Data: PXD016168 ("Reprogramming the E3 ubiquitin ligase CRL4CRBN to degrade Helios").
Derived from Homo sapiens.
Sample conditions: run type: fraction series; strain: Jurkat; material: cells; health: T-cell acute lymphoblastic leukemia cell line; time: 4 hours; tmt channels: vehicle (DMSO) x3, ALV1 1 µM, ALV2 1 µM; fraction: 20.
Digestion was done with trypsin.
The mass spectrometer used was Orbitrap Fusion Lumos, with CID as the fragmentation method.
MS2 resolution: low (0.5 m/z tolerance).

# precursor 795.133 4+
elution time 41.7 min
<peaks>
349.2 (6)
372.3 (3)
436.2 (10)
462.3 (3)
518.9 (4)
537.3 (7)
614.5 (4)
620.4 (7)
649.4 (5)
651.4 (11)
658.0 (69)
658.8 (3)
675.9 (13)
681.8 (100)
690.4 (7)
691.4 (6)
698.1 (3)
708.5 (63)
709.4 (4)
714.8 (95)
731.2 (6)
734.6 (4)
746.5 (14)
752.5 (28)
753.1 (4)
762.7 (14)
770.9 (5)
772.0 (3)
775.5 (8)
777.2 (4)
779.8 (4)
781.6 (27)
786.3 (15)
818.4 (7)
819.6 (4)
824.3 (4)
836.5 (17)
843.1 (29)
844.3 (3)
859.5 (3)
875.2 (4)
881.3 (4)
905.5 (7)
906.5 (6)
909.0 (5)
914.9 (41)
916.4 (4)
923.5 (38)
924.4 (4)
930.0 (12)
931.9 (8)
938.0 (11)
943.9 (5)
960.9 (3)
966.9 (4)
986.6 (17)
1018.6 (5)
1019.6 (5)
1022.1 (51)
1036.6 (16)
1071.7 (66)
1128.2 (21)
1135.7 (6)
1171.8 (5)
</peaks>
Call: [TMT6plex]-GATSAEPGSSNHTNM[Oxidation]GNLAVLSQGNTSSSR
ID confidence: firm
Share of listed intensity explained: 40%
Backbone bonds with an ion: 12 of 29
Residues the ladder does not order: G1-E6, P7-N14, M15-N17, L18-A19, S28-R30
Peaks accounted for:
| m/z | ion |
|---|---|
| 349.2 | y3 |
| 436.2 | y4 |
| 462.3 | y9^2 |
| 518.9 | y10^2 |
| 537.3 | y5 |
| 651.4 | y6 |
| 690.4 | y7-H2O |
| 708.5 | y7 |
| 709.4 | y7 13C |
| 746.5 | b6 |
| 770.9 | b14^2 |
| 836.5 | y8 |
| 905.5 | y9-H2O |
| 923.5 | y9 |
| 924.4 | y9 13C |
| 930.0 | b17^2 |
| 986.6 | b18^2 or y19-H2O^2 |
| 1018.6 | y10-H2O |
| 1022.1 | b19^2 |
| 1036.6 | y10 |
| 1071.7 | b20^2 |
| 1128.2 | b21^2 |
| 1135.7 | y11 |